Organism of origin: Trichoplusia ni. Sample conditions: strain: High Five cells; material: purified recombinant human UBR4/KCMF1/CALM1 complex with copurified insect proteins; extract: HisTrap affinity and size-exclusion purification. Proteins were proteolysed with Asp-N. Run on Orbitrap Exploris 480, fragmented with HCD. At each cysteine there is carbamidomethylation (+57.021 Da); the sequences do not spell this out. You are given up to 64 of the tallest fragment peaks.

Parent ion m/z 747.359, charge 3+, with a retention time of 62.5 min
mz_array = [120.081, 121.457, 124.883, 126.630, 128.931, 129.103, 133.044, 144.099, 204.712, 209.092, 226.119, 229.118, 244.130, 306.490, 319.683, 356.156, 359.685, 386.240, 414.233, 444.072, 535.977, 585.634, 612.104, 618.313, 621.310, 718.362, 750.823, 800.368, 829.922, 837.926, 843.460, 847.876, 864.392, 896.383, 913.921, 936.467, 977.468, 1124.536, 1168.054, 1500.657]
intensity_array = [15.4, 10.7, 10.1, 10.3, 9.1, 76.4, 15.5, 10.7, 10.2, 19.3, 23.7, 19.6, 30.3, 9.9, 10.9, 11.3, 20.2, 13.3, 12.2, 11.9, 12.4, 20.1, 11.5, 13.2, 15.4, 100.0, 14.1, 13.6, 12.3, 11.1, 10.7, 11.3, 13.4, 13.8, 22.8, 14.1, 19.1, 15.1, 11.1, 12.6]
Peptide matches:
- DKGIVEVTNCFCVPHKEHA [very likely, 90%]
Modified residues: only the fixed ones
Formula: C96H150N28O30S2
Calculated mass: 2239.0514 Da
Explained intensity: 48%
Cleavages seen: 8 of 18
From protein: Eukaryotic translation initiation factor 3 subunit F (LOC113506587, A0A7E5WWK3)
Organism: Trichoplusia ni
Precursor neutral mass: 2239.055 Da
Interpreted peaks:
| m/z | ion |
|---|---|
| 356.156 | y3 |
| 621.310 | y5 |
| 718.362 | y6 |
| 359.685 | y6++ |
| 977.468 | y8 |
| 1124.536 | y9 |
| 864.392 | y14++ |
| 913.921 | y15++ |
| 244.130 | b2 |
| 414.233 | b4 |
| 226.119 | b2-H2O |
| 386.240 | a4 |
| 229.118 | internal VE |
| 120.081 | imm. F |
| 133.044 | imm. C(cam) |